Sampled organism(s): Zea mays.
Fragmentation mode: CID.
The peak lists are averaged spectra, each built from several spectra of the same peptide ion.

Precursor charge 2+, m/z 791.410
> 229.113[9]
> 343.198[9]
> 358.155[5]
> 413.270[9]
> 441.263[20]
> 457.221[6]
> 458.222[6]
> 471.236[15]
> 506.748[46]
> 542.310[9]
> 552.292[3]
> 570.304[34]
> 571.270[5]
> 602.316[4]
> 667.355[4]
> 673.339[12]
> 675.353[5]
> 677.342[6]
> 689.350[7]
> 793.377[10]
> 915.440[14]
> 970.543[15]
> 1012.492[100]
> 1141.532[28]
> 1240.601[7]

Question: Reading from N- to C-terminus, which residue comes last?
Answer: That is arginine (R).

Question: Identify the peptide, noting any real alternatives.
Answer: VELVEPPESAAVGER (confidence 99%)

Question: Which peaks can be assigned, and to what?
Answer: 229.11 b2 | 413.27 a4 | 441.26 b4 | 458.22 y9^2+ | 471.24 internal ELVE | 506.75 y10^2+ | 542.31 a5 | 552.29 b5-H2O | 570.30 b5 | 571.27 y11^2+ | 602.32 y6 | 667.36 b6 | 677.34 y13^2+ | 689.35 y7 | 915.44 y9 | 1012.49 y10 | 1141.53 y11 | 1240.60 y12

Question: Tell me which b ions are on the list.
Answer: b2, b4, b5 and b6.